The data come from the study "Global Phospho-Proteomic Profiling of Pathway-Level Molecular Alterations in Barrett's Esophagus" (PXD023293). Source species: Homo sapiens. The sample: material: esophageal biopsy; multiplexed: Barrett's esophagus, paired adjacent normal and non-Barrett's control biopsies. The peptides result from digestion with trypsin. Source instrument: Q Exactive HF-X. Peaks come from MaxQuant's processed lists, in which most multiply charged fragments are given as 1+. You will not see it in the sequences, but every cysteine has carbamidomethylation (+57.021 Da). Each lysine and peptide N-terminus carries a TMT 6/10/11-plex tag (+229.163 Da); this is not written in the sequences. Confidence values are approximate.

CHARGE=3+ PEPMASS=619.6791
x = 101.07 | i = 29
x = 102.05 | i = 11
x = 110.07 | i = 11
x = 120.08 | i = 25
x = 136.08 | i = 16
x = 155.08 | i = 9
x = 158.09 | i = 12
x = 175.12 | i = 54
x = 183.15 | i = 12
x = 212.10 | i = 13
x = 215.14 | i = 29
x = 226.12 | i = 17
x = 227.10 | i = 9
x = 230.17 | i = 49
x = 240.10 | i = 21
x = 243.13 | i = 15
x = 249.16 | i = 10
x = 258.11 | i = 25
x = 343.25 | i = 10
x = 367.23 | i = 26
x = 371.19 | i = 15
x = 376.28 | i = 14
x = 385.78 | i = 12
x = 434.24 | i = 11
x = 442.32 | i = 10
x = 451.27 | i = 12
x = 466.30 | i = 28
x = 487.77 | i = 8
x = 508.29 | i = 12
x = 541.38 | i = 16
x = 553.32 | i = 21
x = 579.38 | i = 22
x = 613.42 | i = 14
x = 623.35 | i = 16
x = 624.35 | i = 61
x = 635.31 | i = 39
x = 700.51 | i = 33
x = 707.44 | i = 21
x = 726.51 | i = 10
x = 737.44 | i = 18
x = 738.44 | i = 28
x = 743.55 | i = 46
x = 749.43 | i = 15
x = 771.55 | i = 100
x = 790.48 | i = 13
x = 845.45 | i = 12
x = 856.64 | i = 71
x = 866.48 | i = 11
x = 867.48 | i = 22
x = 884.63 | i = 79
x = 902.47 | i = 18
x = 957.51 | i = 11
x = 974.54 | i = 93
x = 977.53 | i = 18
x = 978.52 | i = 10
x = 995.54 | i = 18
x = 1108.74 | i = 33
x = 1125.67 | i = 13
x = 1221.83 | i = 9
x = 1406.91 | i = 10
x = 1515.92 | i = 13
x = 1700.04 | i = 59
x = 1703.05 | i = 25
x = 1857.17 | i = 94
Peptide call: HVLQTFGPIPEFSR - confident
Modifications: only the fixed ones; Elemental formula: C84[13C]4H134N21[15N]O22; Precursor error: +0.4 ppm; From protein: Lambda-crystallin homolog (CRYL1, Q9Y2S2); Residues: 261-274; Observed mass: 1856.015 Da; Order not fixed by the main ion series: T5-F6, P8-I9, P10-S13
Fragment ions:
| m/z | ion |
|---|---|
| 101.07 | immonium Q |
| 102.05 | immonium E |
| 110.07 | immonium H |
| 120.08 | immonium F |
| 158.09 | y1-17 |
| 175.12 | y1 |
| 230.17 | intact tag |
| 367.23 | b1 |
| 466.30 | b2 |
| 579.38 | b3 |
| 635.31 | y5 |
| 707.44 | b4 |
| 790.48 | b5-18 |
| 845.45 | y7 |
| 902.47 | y8 |
| 995.54 | b7-17 |